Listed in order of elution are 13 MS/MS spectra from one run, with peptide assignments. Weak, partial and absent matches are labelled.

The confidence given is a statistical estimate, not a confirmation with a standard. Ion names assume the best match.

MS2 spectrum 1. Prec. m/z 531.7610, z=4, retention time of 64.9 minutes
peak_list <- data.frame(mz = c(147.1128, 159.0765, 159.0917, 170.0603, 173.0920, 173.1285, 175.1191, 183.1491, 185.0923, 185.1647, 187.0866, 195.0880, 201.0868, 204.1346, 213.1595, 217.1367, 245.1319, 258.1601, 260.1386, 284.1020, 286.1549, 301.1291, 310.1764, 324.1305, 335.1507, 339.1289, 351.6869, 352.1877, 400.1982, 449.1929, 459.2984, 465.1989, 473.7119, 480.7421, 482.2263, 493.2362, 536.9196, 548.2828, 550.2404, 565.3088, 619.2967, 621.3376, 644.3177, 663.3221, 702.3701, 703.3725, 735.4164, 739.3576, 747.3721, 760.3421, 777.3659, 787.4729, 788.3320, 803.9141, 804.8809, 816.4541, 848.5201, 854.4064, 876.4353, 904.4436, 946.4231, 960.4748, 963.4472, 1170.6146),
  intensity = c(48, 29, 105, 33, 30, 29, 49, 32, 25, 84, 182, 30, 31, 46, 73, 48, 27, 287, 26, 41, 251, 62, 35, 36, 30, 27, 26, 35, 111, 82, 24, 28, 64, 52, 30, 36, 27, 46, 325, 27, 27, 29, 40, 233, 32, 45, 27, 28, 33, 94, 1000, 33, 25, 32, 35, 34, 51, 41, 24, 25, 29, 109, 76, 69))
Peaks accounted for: 960.4748 (y8); 1170.6146 (y10); 480.7421 (y8++); 147.1128 (y1); 548.2828 (y4); 310.1764 (y2); 747.3721 (y13++); 803.9141 (y14++)
Leading candidate: AAETGSLEGHPLPSIDHTYK selected as M+1 (90%)
Intensity explained: 9% | Bonds covered: 7 of 19 | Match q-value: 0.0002 | From protein: Aldehyde dehydrogenase domain-containing protein (NEMVEDRAFT_v1g235302, A7SDD6) | Location: 549-568

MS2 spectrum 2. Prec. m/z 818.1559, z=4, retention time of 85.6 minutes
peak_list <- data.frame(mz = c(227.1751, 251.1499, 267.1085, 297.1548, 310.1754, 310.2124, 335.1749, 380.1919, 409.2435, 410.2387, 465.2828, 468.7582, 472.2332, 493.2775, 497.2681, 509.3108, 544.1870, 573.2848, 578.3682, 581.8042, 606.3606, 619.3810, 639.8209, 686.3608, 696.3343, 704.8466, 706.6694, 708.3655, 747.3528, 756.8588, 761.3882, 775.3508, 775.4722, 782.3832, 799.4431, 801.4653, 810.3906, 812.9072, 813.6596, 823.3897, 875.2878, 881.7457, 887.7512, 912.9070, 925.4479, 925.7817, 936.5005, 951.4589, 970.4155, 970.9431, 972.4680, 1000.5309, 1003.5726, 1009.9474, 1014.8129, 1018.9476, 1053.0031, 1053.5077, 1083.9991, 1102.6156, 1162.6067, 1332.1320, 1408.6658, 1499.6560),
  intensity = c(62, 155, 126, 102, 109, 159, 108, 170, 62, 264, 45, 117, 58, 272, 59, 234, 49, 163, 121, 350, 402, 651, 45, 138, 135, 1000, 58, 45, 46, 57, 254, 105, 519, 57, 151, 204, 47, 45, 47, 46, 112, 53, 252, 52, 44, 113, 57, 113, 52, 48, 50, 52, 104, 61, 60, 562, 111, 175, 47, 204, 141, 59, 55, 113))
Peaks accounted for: 1018.9476 (y18++); 606.3606 (b5); 581.8042 (y10++); 493.2775 (b4); 887.7512 (y24+++); 1102.6156 (b10); 1053.5077 (b19++ isotope); 380.1919 (internal-LEH); 573.2848 (y5); 310.2124 (internal-LPV); 799.4431 (y7); 1162.6067 (y10); 686.3608 (y6); 578.3682 (a5); 468.7582 (y8++); 925.7817 (y25+++ isotope); 1053.0031 (b19++); 335.1749 (y3); 227.1751 (b2); 1009.9474 (y18-H2O++); 497.2681 (internal-PVSNV); 472.2332 (y4); 936.5005 (y8); 912.9070 (y16++); 970.4155 (y17++); 544.1870 (internal-PDSED); 823.3897 (b22+++); 747.3528 (y13++); 465.2828 (a4); 812.9072 (prec-H2O++++); 925.4479 (y25+++)
Leading candidate: ILEHLPVSNVKPDSEDSEDPEHLLTHMGK selected as M+3 (99%)
Intensity explained: 46% | Bonds covered: 15 of 28 | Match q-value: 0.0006 | From protein: Probable ATP-dependent RNA helicase DDX23 (NEMVEDRAFT_v1g228991, A7RYA5) | Location: 525-553

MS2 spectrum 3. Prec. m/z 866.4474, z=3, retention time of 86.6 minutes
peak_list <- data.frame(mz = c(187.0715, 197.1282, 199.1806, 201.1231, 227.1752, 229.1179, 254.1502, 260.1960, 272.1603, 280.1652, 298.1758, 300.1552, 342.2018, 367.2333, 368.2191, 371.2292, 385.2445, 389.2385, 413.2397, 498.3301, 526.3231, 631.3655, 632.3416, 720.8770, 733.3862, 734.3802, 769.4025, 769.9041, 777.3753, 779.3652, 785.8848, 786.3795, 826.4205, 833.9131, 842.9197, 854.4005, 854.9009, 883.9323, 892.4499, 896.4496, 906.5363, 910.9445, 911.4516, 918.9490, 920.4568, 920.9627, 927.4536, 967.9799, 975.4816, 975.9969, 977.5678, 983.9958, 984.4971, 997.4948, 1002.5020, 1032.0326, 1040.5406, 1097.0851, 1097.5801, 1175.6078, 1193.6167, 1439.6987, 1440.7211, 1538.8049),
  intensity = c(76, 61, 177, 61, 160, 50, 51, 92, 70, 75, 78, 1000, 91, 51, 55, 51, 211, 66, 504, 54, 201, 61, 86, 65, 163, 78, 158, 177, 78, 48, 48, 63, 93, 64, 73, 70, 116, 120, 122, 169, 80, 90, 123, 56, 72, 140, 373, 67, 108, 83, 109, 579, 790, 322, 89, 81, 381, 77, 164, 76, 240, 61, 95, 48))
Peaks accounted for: 300.1552 (b3); 984.4971 (b17++ isotope); 983.9958 (b17++); 413.2397 (b4); 1040.5406 (b18++); 927.4536 (y15-H2O++); 385.2445 (a4); 526.3231 (b5); 199.1806 (internal-LL-CO); 227.1752 (internal-LL); 911.4516 (b16-H2O++ isotope); 977.5678 (y8); 975.4816 (b17-NH3++); 260.1960 (y2); 342.2018 (internal-DLL); 910.9445 (b16-H2O++); 906.5363 (y7); 187.0715 (b2); 272.1603 (a3); 389.2385 (y3); 631.3655 (y5); 201.1231 (internal-IS); 498.3301 (a5); 371.2292 (y3-H2O); 229.1179 (internal-DL)
Leading candidate: ADLLIISDNPH(cam)QMDAFKLEEIK (25%); ADLLIISDNPHQM(cam)DAFKLEEIK (10%)

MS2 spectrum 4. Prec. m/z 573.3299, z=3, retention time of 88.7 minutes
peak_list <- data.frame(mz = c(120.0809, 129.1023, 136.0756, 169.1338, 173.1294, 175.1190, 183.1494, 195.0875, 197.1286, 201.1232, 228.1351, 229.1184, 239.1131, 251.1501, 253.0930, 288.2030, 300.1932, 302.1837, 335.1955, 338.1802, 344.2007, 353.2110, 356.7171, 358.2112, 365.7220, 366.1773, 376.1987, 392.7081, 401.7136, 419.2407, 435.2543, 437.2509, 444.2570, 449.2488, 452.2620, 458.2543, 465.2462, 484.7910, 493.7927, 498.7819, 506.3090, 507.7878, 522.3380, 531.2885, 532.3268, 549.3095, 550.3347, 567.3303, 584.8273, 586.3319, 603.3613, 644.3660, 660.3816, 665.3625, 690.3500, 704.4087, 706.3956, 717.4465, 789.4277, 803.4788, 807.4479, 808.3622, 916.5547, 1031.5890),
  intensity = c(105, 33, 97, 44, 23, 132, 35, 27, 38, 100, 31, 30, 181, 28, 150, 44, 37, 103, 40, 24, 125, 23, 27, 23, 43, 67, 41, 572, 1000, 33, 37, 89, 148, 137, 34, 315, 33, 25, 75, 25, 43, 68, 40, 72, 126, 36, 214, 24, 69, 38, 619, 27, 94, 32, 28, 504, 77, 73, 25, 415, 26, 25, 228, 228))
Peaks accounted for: 401.7136 (b7++); 603.3613 (y5); 392.7081 (b7-H2O++); 704.4087 (y6); 803.4788 (y7); 458.2543 (b8++); 1031.5890 (y9); 916.5547 (y8); 550.3347 (b5); 239.1131 (b2); 253.0930 (internal-HD); 449.2488 (b8-H2O++); 175.1190 (y1); 532.3268 (b5-H2O); 344.2007 (b6++); 120.0809 (imm. F); 302.1837 (y5++); 201.1232 (internal-TV); 437.2509 (b4); 584.8273 (y10++); 507.7878 (b9++); 366.1773 (internal-LHD); 506.3090 (y4); 376.1987 (y3-NH3); 522.3380 (a5); 335.1955 (b6-H2O++); 586.3319 (y5-NH3); 300.1932 (internal-TVV); 549.3095 (b10-H2O++); 419.2407 (b4-H2O); 465.2462 (internal-VLHD); 229.1184 (internal-DL); 251.1501 (internal-LH); 498.7819 (b9-H2O++); 567.3303 (prec-H2O+++); 338.1802 (b3); 358.2112 (internal-PIF); 173.1294 (internal-TV-CO)
Leading candidate: HTVVLHDLVTPIFAR (75%)

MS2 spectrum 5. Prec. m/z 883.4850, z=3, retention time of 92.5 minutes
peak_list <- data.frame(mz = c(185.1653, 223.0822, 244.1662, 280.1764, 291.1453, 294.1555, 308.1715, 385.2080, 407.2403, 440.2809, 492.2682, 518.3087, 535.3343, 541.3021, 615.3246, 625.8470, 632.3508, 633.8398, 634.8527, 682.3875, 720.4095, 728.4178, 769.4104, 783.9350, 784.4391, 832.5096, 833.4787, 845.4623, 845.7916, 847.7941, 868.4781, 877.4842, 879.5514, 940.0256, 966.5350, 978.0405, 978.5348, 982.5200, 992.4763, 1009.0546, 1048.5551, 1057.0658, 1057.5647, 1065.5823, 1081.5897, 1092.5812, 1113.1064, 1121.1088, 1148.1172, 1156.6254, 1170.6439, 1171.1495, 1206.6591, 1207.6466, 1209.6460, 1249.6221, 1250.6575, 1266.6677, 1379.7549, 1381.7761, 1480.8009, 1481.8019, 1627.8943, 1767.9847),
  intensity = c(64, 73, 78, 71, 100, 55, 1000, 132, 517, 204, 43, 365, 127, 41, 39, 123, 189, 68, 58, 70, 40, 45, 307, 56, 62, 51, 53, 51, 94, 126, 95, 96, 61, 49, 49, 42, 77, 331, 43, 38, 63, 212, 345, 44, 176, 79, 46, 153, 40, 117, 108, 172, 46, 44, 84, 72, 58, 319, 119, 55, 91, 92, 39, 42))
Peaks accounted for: nothing assigned
Leading candidate: unknown

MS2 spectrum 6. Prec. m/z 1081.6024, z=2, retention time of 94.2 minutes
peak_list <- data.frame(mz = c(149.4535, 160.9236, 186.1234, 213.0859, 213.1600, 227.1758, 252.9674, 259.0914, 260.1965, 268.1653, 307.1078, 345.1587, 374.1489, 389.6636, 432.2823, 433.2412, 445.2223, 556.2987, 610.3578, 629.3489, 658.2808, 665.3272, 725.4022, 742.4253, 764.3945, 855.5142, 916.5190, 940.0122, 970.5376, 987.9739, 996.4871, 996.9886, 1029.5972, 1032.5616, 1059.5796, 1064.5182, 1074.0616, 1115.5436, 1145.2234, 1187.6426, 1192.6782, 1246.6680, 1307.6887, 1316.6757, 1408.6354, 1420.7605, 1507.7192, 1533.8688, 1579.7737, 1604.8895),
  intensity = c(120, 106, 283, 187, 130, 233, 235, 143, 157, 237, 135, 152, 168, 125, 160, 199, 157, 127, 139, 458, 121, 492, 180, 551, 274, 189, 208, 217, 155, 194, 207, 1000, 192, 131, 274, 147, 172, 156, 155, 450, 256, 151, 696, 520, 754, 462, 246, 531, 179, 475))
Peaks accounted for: 1307.6887 (y11); 742.4253 (b6); 1533.8688 (y13); 1604.8895 (y14); 1420.7605 (y12); 629.3489 (b5); 1192.6782 (y10); 268.1653 (b2-NH3); 916.5190 (y8); 1029.5972 (y9); 855.5142 (b7); 725.4022 (b6-NH3); 445.2223 (b3); 260.1965 (y2); 970.5376 (b8); 345.1587 (internal-C(cam)LA); 1246.6680 (b10)
Leading candidate: (cam)-VKC(cam)LALLDYLTNNKAQLK (55%); VK(cam)C(cam)LALLDYLTNNKAQLK (20%)

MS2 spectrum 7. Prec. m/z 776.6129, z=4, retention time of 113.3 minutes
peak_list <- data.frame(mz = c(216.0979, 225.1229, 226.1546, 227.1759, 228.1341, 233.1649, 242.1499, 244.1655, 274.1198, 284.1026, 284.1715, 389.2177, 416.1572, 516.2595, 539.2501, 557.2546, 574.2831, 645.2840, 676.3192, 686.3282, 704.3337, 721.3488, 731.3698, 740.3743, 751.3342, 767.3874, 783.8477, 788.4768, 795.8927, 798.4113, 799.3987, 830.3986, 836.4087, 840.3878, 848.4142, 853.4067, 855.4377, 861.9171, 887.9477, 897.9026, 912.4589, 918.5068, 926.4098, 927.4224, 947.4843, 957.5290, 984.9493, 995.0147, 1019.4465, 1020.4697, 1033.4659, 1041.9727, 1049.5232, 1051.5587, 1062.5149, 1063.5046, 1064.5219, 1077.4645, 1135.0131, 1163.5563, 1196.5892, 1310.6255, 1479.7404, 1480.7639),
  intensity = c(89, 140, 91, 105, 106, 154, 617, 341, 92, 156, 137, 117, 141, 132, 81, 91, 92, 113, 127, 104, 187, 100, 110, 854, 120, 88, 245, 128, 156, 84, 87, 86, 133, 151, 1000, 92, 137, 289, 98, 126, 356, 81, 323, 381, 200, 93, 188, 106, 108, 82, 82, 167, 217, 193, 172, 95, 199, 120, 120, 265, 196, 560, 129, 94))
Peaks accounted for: 740.3743 (y13++); 912.4589 (y8); 861.9171 (y15++); 1049.5232 (y9); 1196.5892 (y10); 984.9493 (y17++); 1041.9727 (y18++); 795.8927 (y14-H2O++); 416.1572 (internal-WND); 855.4377 (y7); 284.1715 (y2); 516.2595 (y4); 1479.7404 (y13); 1135.0131 (y19++); 731.3698 (y13-H2O++); 721.3488 (b7); 574.2831 (b6); 853.4067 (y15-NH3++); 557.2546 (b6-NH3); 1033.4659 (y18-NH3++)
Leading candidate: GSTTNLFIWNDMNEPSVFHGPEITMHK selected as M+1 (95%)
Intensity explained: 32% | Bonds covered: 13 of 26 | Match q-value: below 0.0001 | From protein: Glucosidase II subunit alpha (NEMVEDRAFT_v1g238696, A7RJ81) | Location: 473-499

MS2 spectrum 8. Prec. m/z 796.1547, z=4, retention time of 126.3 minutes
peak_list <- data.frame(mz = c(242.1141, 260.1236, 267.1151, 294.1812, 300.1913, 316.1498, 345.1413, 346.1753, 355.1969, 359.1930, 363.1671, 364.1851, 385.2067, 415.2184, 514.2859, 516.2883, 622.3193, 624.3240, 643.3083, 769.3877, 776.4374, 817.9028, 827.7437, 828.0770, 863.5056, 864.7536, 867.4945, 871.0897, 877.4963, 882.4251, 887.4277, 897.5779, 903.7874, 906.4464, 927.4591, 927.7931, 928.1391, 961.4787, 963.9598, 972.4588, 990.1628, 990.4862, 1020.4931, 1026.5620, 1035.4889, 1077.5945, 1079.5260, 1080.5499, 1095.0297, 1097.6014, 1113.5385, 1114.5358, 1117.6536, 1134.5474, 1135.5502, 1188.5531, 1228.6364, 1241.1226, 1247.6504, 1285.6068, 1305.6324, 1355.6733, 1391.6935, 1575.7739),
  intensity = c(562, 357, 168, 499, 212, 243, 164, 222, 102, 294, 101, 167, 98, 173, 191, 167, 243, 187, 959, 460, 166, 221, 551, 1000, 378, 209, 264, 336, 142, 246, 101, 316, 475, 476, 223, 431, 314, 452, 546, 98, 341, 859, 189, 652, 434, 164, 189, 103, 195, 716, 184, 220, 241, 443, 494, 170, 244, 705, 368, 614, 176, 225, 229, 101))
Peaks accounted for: 828.0770 (y21+++ isotope); 1241.1226 (y21++); 242.1141 (internal-STA-H2O); 827.7437 (y21+++); 294.1812 (y2); 1135.5502 (y9 isotope); 906.4464 (y7); 903.7874 (y23+++); 769.3877 (y6); 1134.5474 (y9); 1035.4889 (y8); 927.7931 (y24+++ isotope); 1247.6504 (y10); 260.1236 (internal-STA); 990.1628 (y26+++); 359.1930 (internal-STAV); 622.3193 (y5); 927.4591 (y24+++); 300.1913 (b3); 624.3240 (y10++); 1305.6324 (y22++)
Leading candidate: VLSTAVEPNLGGRDFDYVLVEHFAQEFK selected as M+1 (98%)
Intensity explained: 43% | Bonds covered: 13 of 27 | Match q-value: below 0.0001 | From protein: Uncharacterized protein (NEMVEDRAFT_v1g233881, A7RFJ9) | Location: 220-247

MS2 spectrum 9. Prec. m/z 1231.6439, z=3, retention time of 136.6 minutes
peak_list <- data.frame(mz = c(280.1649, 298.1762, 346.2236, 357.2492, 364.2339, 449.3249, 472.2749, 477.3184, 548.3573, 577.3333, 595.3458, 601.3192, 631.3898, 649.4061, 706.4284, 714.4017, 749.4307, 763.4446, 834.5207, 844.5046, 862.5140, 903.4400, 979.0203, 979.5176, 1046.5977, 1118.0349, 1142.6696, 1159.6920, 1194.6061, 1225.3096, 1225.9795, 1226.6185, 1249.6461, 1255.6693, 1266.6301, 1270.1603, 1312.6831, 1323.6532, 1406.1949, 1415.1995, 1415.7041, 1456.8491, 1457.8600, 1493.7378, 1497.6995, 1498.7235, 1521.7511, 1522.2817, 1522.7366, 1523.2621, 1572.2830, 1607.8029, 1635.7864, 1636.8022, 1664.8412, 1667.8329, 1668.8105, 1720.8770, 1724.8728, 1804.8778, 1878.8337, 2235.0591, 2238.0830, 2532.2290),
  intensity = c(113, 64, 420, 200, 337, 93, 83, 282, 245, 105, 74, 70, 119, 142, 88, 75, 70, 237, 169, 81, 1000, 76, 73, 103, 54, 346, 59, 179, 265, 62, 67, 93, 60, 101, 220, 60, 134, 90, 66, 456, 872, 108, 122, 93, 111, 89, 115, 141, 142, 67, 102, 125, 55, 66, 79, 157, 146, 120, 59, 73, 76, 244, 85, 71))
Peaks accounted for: 862.5140 (b9); 1415.7041 (y26++ isotope); 1415.1995 (y26++); 346.2236 (b3-H2O); 1118.0349 (y20++); 364.2339 (b3); 477.3184 (b4); 1194.6061 (y10); 548.3573 (b5); 2235.0591 (y20); 763.4446 (b8); 1266.6301 (y23++); 357.2492 (y3); 1159.6920 (b12); 834.5207 (a9); 1667.8329 (y15); 649.4061 (b6); 1607.8029 (y31++); 1457.8600 (b15 isotope); 1720.8770 (y33++); 631.3898 (b6-H2O); 1521.7511 (y29++); 280.1649 (internal-PSL-H2O); 1497.6995 (y13); 1456.8491 (b15); 1572.2830 (y30++); 449.3249 (a4); 706.4284 (b7); 472.2749 (y4); 844.5046 (b9-H2O); 714.4017 (y6); 595.3458 (internal-PSLPSI); 1804.8778 (y16); 2532.2290 (y23); 601.3192 (y5); 1406.1949 (y26-H2O++); 298.1762 (internal-PSL); 1225.3096 (prec-NH3+++); 1046.5977 (b11)
Leading candidate: HILIATGGVPSLPSIPGFEHGITSDGFFELEDLPK selected as M+2 (99%)
Intensity explained: 78% | Bonds covered: 19 of 34 | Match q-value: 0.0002 | From protein: Glutathione reductase (NEMVEDRAFT_v1g164144, A7RYC0) | Location: 135-169

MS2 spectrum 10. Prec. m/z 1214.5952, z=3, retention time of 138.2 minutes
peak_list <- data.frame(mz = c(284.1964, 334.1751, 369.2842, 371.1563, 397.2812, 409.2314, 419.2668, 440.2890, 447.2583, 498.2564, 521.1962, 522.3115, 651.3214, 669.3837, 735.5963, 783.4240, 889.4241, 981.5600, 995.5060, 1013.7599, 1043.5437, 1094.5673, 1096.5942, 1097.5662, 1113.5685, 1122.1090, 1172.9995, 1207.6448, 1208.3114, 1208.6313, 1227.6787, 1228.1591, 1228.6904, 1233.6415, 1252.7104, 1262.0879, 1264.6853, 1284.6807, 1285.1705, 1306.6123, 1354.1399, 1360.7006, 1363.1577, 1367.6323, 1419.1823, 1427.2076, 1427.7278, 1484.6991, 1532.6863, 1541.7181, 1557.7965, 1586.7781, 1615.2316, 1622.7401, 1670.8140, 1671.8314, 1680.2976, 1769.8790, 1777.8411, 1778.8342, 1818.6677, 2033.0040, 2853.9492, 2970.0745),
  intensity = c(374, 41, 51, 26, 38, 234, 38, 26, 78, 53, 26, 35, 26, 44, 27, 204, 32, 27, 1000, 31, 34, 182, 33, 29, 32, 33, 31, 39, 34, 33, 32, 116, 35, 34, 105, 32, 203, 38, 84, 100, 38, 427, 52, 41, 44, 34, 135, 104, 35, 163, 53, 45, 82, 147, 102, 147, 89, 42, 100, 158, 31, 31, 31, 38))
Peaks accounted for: 995.5060 (y8); 284.1964 (b3); 409.2314 (y3); 783.4240 (y6); 1264.6853 (y11); 1094.5673 (y9); 1541.7181 (y26++); 1671.8314 (y14 isotope); 1427.7278 (y12); 1484.6991 (y25++); 1670.8140 (y14); 1306.6123 (y22++); 447.2583 (internal-GIIY); 498.2564 (y8++); 1363.1577 (y23++); 369.2842 (a4); 669.3837 (y5); 1769.8790 (y15); 334.1751 (internal-YGL); 1207.6448 (y10); 1354.1399 (y23-H2O++); 397.2812 (b4); 1532.6863 (b14-NH3); 522.3115 (y4); 1262.0879 (y21-H2O++); 521.1962 (internal-YNDQ)
Leading candidate: LGIIYNDQLADSMN(deam)HWVNEYGLVPDNFLPHR (70%)

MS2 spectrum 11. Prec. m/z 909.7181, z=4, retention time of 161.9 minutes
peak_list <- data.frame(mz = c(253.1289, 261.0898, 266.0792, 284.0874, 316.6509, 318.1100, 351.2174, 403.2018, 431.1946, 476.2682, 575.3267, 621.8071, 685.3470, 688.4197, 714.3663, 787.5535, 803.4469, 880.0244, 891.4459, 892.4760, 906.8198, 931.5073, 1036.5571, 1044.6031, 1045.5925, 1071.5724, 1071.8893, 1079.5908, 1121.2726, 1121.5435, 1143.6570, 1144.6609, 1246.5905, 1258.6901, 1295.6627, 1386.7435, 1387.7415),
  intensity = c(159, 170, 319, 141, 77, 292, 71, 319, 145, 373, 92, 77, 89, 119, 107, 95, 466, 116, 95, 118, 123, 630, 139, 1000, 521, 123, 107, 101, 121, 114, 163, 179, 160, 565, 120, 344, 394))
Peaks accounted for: 1044.6031 (y9); 931.5073 (y8); 1258.6901 (y11); 803.4469 (y7); 1387.7415 (y12 isotope); 476.2682 (y4); 1386.7435 (y12); 1144.6609 (y10 isotope); 1143.6570 (y10); 688.4197 (y6)
Leading candidate: MQFLGYHLNIAEVGARM(ox)EGLQDVIQDIVSEIK selected as M+3 (45%); M(ox)QFLGYHLNIAEVGARMEGLQDVIQDIVSEIK selected as M+3 (40%)
From protein: Vitellogenin (NEMVEDRAFT_v1g205229, A7S177) | Location: 752-783

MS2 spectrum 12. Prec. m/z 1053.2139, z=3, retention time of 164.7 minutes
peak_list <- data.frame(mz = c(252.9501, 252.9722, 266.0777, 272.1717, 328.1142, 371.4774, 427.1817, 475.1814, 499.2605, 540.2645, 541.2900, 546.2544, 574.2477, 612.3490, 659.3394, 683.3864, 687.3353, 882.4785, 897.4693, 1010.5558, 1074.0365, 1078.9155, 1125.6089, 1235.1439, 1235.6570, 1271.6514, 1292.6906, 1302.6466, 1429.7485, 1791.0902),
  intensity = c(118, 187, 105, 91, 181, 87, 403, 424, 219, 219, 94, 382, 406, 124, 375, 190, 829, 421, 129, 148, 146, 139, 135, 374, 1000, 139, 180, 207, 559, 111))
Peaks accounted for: 687.3353 (b6); 1429.7485 (y13); 475.1814 (b4); 882.4785 (y8); 574.2477 (b5); 427.1817 (internal-PDDV); 546.2544 (a5); 659.3394 (a6); 1235.1439 (y23++); 540.2645 (internal-PDDVI); 499.2605 (y4); 683.3864 (y6); 328.1142 (internal-PDD); 1010.5558 (b9); 1271.6514 (y11); 897.4693 (b8); 612.3490 (y5)
Leading candidate: FPDDVIPIIAANMDTIGTFELAQALSQHK selected as M+2 (90%)
Intensity explained: 68% | Bonds covered: 11 of 28 | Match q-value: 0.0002 | From protein: GMP reductase (NEMVEDRAFT_v1g227565, A7SWU4) | Location: 45-73

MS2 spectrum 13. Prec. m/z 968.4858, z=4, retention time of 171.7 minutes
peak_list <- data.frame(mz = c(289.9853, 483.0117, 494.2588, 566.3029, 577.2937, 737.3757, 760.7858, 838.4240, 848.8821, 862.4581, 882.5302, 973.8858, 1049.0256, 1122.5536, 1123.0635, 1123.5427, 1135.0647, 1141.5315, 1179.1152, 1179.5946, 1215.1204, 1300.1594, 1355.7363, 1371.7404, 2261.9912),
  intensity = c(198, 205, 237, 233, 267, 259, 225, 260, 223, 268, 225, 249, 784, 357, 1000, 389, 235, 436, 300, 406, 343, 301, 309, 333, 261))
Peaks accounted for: 1123.0635 (b19++ isotope); 1049.0256 (b18++); 1141.5315 (y11); 1123.5427 (y11-H2O); 1122.5536 (b19++); 1300.1594 (b23-NH3++); 1179.1152 (b20++); 838.4240 (y8); 737.3757 (y7); 494.2588 (y4); 882.5302 (b8)
Leading candidate: RPYGVPLVMQSFNWQHGVFLATSLSSETTAAAEFK selected as M+1 (40%); RPYGVPLVMQSFN(deam)WQHGVFLATSLSSETTAAAEFK (5%)

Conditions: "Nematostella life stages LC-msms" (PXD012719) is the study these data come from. The biological source of the sample is Nematostella vectensis. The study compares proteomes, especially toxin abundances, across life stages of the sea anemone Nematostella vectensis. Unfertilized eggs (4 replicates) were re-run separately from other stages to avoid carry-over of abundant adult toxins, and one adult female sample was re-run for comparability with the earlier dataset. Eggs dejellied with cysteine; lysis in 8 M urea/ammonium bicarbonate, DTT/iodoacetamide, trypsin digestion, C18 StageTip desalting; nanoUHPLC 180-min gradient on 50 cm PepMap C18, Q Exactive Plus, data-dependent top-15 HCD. Protein cleavage by trypsin. The method of fragmentation was HCD.